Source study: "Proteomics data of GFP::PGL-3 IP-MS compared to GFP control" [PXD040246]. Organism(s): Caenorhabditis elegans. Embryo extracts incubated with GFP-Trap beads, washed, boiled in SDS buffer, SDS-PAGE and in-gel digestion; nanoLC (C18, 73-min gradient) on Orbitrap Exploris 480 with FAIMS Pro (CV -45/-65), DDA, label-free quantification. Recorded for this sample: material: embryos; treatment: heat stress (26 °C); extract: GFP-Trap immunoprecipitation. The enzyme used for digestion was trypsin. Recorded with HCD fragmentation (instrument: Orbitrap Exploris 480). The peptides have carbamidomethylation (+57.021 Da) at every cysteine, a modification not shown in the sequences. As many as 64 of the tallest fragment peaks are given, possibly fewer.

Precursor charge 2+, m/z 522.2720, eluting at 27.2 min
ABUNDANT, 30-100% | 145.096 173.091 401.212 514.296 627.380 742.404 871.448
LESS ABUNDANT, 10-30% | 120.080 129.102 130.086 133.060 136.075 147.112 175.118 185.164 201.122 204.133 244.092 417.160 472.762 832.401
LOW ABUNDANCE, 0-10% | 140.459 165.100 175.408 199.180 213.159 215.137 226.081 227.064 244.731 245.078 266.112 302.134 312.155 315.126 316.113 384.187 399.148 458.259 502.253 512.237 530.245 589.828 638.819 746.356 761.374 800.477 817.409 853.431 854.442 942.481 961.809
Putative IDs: {"TAEDILPER": "high"}
Modifications: none | Elemental formula: C44H74N12O17 | Source protein: Poly(ADP-ribose) glycohydrolase 1 (parg-1, Q867X0) | Position in protein: 413-421 | Protein's organism: Caenorhabditis elegans | Precursor neutral mass: 1042.529 Da
Fragment assignments:
145.096: a2
173.091: b2
175.118: y1
227.064: ED-H2O internal
245.078: ED internal
302.134: b3
316.113: AED internal
384.187: y3-NH3
399.148: b4-H2O
401.212: y3
417.160: b4
512.237: b5-H2O
514.296: y4
530.245: b5
627.380: y5
742.404: y6
853.431: y7-H2O
871.448: y7
942.481: y8